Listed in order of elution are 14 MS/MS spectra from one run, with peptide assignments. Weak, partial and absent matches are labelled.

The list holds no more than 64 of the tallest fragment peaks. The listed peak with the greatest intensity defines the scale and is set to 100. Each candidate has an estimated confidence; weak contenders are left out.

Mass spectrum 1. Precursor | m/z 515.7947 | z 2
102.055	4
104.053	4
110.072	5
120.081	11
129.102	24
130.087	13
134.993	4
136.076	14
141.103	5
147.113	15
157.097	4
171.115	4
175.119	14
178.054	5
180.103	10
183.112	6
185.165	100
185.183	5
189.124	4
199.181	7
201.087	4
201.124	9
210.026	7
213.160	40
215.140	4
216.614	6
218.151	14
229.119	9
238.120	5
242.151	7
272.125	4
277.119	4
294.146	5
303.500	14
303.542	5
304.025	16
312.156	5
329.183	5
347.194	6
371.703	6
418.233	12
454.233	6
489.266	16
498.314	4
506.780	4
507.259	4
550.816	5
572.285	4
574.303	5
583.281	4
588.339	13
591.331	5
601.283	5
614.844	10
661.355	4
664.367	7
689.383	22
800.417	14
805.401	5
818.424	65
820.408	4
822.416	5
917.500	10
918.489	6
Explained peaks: y1 at 147.113 | y2 at 218.151 | y4 at 418.233 | y5 at 489.266 | y6 at 588.339 | y7 at 689.383 | y8 at 818.424 | y9 at 917.500 | b2 at 213.160 | y1-H2O at 129.102 | y1-NH3 at 130.087 | y2-NH3 at 201.124 | y8-H2O at 800.417 | a2 at 185.165 | precursor-H2O++ at 506.780 | internal-GE(me) at 201.087 | internal-VE at 229.119 | internal-AGE(me) at 272.125 | internal-TVAG at 329.183 | E immonium at 102.055
Peptide: LVETVAGE(me)AK (60%)

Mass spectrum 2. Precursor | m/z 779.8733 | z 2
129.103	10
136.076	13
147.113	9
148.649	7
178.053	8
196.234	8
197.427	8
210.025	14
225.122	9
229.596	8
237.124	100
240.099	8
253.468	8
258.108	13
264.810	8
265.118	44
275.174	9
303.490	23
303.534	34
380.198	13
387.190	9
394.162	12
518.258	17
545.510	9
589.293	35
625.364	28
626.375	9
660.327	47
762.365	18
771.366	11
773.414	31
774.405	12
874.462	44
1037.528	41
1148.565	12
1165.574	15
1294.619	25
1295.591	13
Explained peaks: y1 at 147.113 | y2 at 275.174 | y4 at 518.258 | y5 at 589.293 | y6 at 660.327 | y7 at 773.414 | y8 at 874.462 | y9 at 1037.528 | y10 at 1165.574 | y11 at 1294.619 | b2 at 265.118 | b3 at 394.162 | y1-H2O at 129.103 | y3-NH3 at 387.190 | y10-NH3 at 1148.565 | a2 at 237.124 | precursor-NH3++ at 771.366 | internal-EQ-H2O at 240.099 | internal-EQ at 258.108 | Y immonium at 136.076
Peptide: TYEQYTLAANQ(deam)QK (40%); else TYEQYTLAAN(deam)QQK (30%); else TYEQYTLAANQQ(deam)K (30%)
The site of the modification is ambiguous.
Source protein: Efflux RND transporter permease subunit (KB449_26540, A0ABT6TNZ3) | Residues: 738-750

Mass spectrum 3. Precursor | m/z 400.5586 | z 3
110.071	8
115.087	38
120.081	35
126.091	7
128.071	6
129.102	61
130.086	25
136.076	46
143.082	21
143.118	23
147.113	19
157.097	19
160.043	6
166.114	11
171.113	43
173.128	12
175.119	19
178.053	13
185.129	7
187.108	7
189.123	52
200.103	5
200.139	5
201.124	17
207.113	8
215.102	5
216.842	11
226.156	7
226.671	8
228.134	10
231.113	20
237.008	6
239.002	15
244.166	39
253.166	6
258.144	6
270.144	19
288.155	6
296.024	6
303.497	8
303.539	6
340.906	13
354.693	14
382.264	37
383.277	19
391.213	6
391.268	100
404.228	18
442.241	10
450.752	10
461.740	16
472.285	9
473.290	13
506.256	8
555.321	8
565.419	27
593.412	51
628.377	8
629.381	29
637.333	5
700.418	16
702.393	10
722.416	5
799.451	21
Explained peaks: y1 at 147.113 | y4 at 442.241 | y5 at 555.321 | y6 at 702.393 | y7 at 799.451 | y8++ at 450.752 | b2 at 143.082 | b3 at 200.103 | y1-H2O at 129.102 | y1-NH3 at 130.086 | y2-NH3 at 187.108 | y3-NH3 at 288.155 | a2 at 115.087 | H immonium at 110.071 | F immonium at 120.081
Peptide: AAGVTPFIHTGK selected as M+1 (99%)
Monoisotopic mass: 1197.6506 Da | Source protein: Extracellular solute-binding protein (KB449_07320, A0ABT6TFN7) | Residues: 220-231

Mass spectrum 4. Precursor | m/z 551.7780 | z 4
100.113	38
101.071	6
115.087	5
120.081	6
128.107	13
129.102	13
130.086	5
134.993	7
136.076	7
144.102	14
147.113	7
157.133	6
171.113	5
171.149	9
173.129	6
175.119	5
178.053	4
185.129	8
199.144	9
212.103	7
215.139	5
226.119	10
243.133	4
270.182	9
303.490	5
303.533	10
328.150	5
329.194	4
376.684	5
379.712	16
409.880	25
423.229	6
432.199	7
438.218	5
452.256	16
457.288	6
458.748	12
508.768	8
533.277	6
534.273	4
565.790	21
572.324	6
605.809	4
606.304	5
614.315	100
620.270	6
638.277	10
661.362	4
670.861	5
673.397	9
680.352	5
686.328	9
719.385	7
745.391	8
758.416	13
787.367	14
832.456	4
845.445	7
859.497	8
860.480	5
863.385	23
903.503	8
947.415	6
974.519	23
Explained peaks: y1 at 175.119 | y3 at 329.194 | y9++ at 508.768 | y10++ at 565.790 | y11++ at 614.315 | y11+++ at 409.880 | y12++ at 670.861 | b2 at 243.133 | b5 at 638.277 | b7 at 863.385 | b7++ at 432.199 | y6-NH3 at 680.352 | b5-H2O at 620.270 | a2 at 215.139 | Q immonium at 101.071 | Y immonium at 136.076
Peptide: ELHEEPQIPNYGVPDRGPR selected as M+1 (90%)
Monoisotopic mass: 2202.0818 Da | Source protein: Methionine aminopeptidase (map, A0ABT6T9B9) | Residues: 173-191

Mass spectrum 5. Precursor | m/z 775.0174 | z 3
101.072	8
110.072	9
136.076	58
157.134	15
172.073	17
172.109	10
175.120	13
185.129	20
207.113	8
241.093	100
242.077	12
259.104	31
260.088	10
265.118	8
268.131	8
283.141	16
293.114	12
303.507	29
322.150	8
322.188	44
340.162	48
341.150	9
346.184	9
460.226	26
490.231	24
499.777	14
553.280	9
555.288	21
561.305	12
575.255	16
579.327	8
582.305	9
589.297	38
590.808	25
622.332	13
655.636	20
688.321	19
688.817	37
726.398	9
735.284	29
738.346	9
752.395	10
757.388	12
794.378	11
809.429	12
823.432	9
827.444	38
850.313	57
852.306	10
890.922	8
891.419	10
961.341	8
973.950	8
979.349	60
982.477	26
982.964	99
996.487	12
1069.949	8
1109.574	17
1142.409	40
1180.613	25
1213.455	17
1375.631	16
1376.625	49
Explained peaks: y1 at 175.120 | y3 at 346.184 | y4 at 460.226 | y5 at 575.255 | y6 at 735.284 | y7 at 850.313 | y8 at 979.349 | y9 at 1142.409 | y10 at 1213.455 | b2 at 185.129 | b6 at 579.327 | b7 at 726.398 | b8 at 827.444 | b11 at 1109.574 | b11++ at 555.288 | b12 at 1180.613 | b12++ at 590.808 | b15++ at 794.378 | y8-H2O at 961.341 | b8-H2O at 809.429 | b12-NH3++ at 582.305 | a2 at 157.134 | internal-NG at 172.073 | internal-YE-CO at 265.118 | internal-PGQ at 283.141 | internal-YE at 293.114 | Q immonium at 101.072 | H immonium at 110.072 | Y immonium at 136.076
Peptide: IAGSLHFTPGQAYEDC(cam)DNGNR selected as M+1 (99%)
Monoisotopic mass: 2321.0131 Da | Source protein: Aminopeptidase (KB449_15895, A0ABT6TJN7) | Residues: 304-324

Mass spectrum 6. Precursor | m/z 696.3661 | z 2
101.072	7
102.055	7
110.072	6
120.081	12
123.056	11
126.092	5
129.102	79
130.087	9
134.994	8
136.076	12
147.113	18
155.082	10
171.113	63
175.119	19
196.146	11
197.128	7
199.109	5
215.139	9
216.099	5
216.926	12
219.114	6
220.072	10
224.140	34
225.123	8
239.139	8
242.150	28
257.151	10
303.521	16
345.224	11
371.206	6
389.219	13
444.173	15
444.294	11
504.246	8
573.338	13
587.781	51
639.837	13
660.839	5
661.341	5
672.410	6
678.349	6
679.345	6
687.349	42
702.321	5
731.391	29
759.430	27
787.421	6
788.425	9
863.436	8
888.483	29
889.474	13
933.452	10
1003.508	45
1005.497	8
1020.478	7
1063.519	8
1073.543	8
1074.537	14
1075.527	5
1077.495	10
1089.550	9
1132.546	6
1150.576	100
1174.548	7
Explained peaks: y1 at 175.119 | y3 at 345.224 | y4 at 444.294 | y5 at 573.338 | y6 at 672.410 | y7 at 759.430 | y8 at 888.483 | y9 at 1003.508 | y10 at 1150.576 | y11++ at 639.837 | b2 at 242.150 | b3 at 389.219 | b4 at 504.246 | b2-H2O at 224.140 | b2-NH3 at 225.123 | b3-H2O at 371.206 | internal-VA at 171.113 | E immonium at 102.055 | F immonium at 120.081
Peptide: (ac)-AKFDESVEVAVR (85%)
Monoisotopic mass: 1390.7092 Da | Source protein: Large ribosomal subunit protein uL1 (rplA, A0ABT6T9A1) | Residues: 36-47

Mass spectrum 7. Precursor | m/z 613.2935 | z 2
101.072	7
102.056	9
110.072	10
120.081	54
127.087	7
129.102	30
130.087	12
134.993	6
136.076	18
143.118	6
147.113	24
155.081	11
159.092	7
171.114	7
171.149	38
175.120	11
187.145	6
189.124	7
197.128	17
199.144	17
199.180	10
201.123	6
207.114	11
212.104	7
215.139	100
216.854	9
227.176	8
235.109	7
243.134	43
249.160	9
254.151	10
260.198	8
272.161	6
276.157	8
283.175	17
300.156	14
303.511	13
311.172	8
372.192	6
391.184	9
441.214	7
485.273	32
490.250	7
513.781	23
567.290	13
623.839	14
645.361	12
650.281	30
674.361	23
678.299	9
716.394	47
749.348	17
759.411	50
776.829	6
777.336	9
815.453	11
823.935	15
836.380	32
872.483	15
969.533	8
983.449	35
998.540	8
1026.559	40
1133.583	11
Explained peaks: y1 at 147.113 | y2 at 276.157 | y3 at 391.184 | y4 at 490.250 | y5 at 650.281 | y6 at 749.348 | y7 at 836.380 | y8 at 983.449 | b2 at 243.134 | y1-H2O at 129.102 | y1-NH3 at 130.087 | b3-H2O at 372.192 | a1 at 102.056 | a2 at 215.139 | F immonium at 120.081
Peptide: EIFSVC(cam)VDQ(deam)K (99%)
Monoisotopic mass: 1224.5696 Da | Source protein: succinate dehydrogenase (sdhA, A0ABT6TDD2) | Residues: 291-300

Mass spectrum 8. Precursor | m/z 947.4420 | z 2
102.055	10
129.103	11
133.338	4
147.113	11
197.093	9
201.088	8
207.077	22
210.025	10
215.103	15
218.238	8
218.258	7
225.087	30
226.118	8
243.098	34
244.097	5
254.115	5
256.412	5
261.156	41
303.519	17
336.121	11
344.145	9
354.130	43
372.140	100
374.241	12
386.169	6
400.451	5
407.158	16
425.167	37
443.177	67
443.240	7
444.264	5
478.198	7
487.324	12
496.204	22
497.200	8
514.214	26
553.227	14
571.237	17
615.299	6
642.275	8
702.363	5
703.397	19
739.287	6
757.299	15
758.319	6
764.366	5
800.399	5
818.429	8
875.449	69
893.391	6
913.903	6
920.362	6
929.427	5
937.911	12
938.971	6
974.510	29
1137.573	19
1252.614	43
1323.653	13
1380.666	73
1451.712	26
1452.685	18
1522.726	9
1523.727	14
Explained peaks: y1 at 147.113 | y2 at 261.156 | y3 at 374.241 | y4 at 487.324 | y6 at 703.397 | y7 at 818.429 | y8 at 875.449 | y9 at 974.510 | y10 at 1137.573 | y11 at 1252.614 | y12 at 1323.653 | y13 at 1380.666 | y14 at 1451.712 | y15 at 1522.726 | b2 at 243.098 | b3 at 372.140 | b4 at 443.177 | b5 at 514.214 | b6 at 571.237 | b7 at 642.275 | b8 at 757.299 | b9 at 920.362 | y1-H2O at 129.103 | b2-H2O at 225.087 | b3-H2O at 354.130 | b4-H2O at 425.167 | b5-H2O at 496.204 | b6-H2O at 553.227 | b8-H2O at 739.287 | a2 at 215.103 | a3 at 344.145 | internal-AE at 201.088 | internal-GADY at 407.158 | E immonium at 102.055 | y15 M+1 at 1523.727
Peptide: (ac)-EAEAAGADYVGDTDLINK (65%)

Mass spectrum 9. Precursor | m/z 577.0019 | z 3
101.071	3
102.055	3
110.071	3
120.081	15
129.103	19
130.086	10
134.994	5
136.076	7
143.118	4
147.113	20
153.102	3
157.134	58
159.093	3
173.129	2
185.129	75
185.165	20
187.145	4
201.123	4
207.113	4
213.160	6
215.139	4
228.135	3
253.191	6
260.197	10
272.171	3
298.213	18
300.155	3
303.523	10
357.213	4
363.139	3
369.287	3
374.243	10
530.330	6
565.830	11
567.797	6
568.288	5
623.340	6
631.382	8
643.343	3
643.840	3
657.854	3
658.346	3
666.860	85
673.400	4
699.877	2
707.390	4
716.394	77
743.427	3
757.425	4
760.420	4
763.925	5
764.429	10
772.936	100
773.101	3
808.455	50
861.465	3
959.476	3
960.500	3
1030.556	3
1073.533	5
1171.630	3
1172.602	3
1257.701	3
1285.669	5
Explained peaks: y1 at 147.113 | y2 at 260.197 | y3 at 374.243 | y5 at 530.330 | y6 at 631.382 | y7 at 760.420 | y8 at 861.465 | y10++ at 565.830 | y11++ at 623.340 | y12++ at 666.860 | y13++ at 716.394 | y14++ at 772.936 | y15++ at 808.455 | b2 at 185.129 | b3 at 298.213 | y1-H2O at 129.103 | y1-NH3 at 130.086 | y3-NH3 at 357.213 | y12-H2O++ at 657.854 | y12-NH3++ at 658.346 | y13-H2O++ at 707.390 | y14-H2O++ at 763.925 | y14-NH3++ at 764.429 | a2 at 157.134 | internal-LV-CO at 185.165 | internal-LT-CO at 187.145 | internal-LV at 213.160 | internal-LT at 215.139 | internal-NL at 228.135
Peptide: LALVSDRLTQ(deam)TGVNLK (99%)
Monoisotopic mass: 1727.9781 Da | Source protein: Flagellar hook-associated protein FlgL (flgL, A0ABT6TWM0) | Residues: 246-261

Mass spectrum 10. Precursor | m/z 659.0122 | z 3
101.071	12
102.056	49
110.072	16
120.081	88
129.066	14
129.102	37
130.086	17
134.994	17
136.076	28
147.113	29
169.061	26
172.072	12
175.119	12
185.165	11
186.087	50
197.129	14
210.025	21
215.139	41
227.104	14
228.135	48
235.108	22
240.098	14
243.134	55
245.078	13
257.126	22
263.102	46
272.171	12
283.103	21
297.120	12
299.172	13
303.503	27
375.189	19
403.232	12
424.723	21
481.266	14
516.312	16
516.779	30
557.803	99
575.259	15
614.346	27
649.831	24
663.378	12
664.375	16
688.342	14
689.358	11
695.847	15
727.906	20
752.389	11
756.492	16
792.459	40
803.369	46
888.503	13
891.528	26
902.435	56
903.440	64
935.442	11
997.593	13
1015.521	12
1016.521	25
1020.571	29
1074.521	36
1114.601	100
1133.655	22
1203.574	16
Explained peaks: y1 at 175.119 | y2 at 272.171 | y7 at 888.503 | y9 at 1114.601 | y9++ at 557.803 | y10++ at 614.346 | y13++ at 727.906 | b2 at 263.102 | a2 at 235.108 | internal-GAV at 228.135 | internal-QGA at 257.126 | Q immonium at 101.071 | E immonium at 102.056 | F immonium at 120.081
Peptide: FDEQGAVIPEFNLNKPR selected as M+1 (90%)
Monoisotopic mass: 1973.0007 Da | Source protein: 3-isopropylmalate dehydratase small subunit (leuD, A0ABT6TFF3) | Residues: 48-64

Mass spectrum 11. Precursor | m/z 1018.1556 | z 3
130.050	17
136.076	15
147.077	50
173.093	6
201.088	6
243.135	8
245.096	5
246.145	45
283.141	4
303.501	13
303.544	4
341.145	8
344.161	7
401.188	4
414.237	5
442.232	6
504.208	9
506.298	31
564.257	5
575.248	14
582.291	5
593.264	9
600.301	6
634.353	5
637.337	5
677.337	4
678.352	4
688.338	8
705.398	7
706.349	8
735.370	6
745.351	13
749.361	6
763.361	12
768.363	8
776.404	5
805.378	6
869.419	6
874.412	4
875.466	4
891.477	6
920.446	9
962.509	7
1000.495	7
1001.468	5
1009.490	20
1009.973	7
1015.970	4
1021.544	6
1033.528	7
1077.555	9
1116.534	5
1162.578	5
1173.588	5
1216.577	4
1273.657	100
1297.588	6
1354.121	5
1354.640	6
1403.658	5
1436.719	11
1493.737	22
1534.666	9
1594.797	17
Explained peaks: y1 at 147.077 | y2 at 246.145 | y9 at 1021.544 | y21++ at 1173.588 | b2 at 201.088 | b6 at 593.264 | b7 at 706.349 | b14 at 1534.666 | b19++ at 1015.970 | b24++ at 1297.588 | b25++ at 1354.121 | b26++ at 1403.658 | y1-NH3 at 130.050 | y17-NH3++ at 920.446 | b4-H2O at 341.145 | b5-H2O at 504.208 | b6-H2O at 575.248 | b7-H2O at 688.338 | a2 at 173.093 | a7 at 678.352 | internal-GVPM(ox) at 401.188 | internal-PM(ox)VGYL at 677.337 | Y immonium at 136.076
Peptide: EAGTYAIVC(cam)ETHSDPKDGVPM(ox)VGYLVVQ selected as M+1 (85%)
Monoisotopic mass: 3050.4365 Da | Source protein: Cupredoxin domain-containing protein (KB449_21580, A0ABT6TL42) | Residues: 122-149

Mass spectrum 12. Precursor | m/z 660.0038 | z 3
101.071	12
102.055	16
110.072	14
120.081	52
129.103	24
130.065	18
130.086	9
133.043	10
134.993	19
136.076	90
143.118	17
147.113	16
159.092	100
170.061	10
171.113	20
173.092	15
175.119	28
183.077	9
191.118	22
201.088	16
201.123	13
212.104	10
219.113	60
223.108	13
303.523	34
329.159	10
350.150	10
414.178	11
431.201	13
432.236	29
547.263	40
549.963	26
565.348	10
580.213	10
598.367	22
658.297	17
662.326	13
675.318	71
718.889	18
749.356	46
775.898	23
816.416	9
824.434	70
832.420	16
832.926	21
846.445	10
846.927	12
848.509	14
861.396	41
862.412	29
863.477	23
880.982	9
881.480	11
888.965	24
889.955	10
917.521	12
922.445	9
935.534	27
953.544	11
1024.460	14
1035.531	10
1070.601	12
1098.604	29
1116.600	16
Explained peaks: y1 at 175.119 | y3 at 432.236 | y4 at 547.263 | y5 at 675.318 | y6 at 861.396 | y6++ at 431.201 | y7 at 1024.460 | y13++ at 832.420 | y14++ at 888.965 | b2 at 201.088 | b9 at 953.544 | b10 at 1116.600 | y5-NH3 at 658.297 | y5-H2O++ at 329.159 | b2-H2O at 183.077 | b5-H2O at 565.348 | b8-H2O at 848.509 | b9-H2O at 935.534 | b10-H2O at 1098.604 | a1 at 102.055 | a2 at 173.092 | internal-YW at 350.150 | Q immonium at 101.071 | Y immonium at 136.076 | W immonium at 159.092 | y13++ M+1 at 832.926
Peptide: EAILRPSVSYWQDAWR selected as M+1 (99%)
Monoisotopic mass: 1975.9904 Da | Source protein: ABC transporter permease (KB449_21925, A0ABT6TM27) | Residues: 19-34

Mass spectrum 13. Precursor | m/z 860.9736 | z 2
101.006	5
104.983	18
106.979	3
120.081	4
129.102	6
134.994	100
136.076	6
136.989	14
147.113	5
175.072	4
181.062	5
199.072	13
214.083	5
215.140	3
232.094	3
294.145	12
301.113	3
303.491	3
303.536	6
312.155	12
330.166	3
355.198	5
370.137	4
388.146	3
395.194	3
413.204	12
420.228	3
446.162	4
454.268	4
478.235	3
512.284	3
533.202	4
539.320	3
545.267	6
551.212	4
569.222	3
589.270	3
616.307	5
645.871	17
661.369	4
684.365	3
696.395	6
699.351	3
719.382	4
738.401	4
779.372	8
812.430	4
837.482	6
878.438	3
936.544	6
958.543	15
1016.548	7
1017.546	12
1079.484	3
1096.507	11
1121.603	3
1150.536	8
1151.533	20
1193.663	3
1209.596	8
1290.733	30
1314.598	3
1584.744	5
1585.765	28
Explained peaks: y1 at 147.113 | y6 at 738.401 | y7 at 837.482 | y8 at 936.544 | y12 at 1290.733 | y12++ at 645.871 | y13++ at 696.395 | b3 at 330.166 | y1-H2O at 129.102 | b2-H2O at 199.072 | b3-H2O at 312.155 | b4-H2O at 413.204 | internal-PGSL at 355.198 | internal-PGSLV at 454.268 | Y immonium at 136.076
Peptide: (ac)-SSLTPGSLVVTDYLVK (40%)

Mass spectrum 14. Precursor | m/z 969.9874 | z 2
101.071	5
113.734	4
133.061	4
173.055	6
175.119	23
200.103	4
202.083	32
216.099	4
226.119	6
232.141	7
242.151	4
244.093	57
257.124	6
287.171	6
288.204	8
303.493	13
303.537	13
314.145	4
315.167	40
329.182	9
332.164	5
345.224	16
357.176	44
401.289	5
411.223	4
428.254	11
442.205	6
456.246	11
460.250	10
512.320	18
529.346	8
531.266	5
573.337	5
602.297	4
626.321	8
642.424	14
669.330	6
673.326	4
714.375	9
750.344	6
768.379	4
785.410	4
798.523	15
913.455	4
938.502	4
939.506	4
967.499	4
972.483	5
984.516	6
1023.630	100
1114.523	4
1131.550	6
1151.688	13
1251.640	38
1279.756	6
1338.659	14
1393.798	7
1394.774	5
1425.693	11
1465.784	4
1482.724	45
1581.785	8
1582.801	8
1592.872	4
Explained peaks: y1 at 175.119 | y2 at 232.141 | y3 at 345.224 | y4 at 460.250 | y5 at 573.337 | y8 at 938.502 | y11 at 1251.640 | y11++ at 626.321 | y12 at 1338.659 | y13 at 1425.693 | y14 at 1482.724 | y15 at 1581.785 | b2 at 173.055 | b3 at 244.093 | b4 at 357.176 | b5 at 456.246 | b8-H2O at 669.330 | a3 at 216.099 | a4 at 329.182 | internal-GAL at 242.151 | y8 M+1 at 939.506 | y15 M+1 at 1582.801
Peptide: DGALVGSSPSEAFFIDIGR selected as M+1 (99%)
Monoisotopic mass: 1936.9531 Da | Source protein: Phage tail sheath subtilisin-like domain-containing protein (KB449_11860, A0ABT6TG29) | Residues: 512-530

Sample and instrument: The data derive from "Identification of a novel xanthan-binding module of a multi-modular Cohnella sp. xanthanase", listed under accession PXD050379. Sample origin: Cohnella sp. A xanthan-degrading Cohnella sp. isolate from spoiled food thickener was grown on LB, glucose mineral medium or xanthan mineral medium. Culture supernatant secretomes (three biological replicates per medium) were compared by label-free proteomics to find xanthan-induced enzymes, leading to the xanthanase CspXan9 and its novel CBM66 xanthan-binding module. Experimental condition: strain: 56 VKM B-36720; genome: JAZDQE000000000; material: culture supernatant (secretome); extract: in-gel tryptic digest. The sample was digested using trypsin. Fragmentation was carried out by HCD, with Q Exactive HF as the instrument.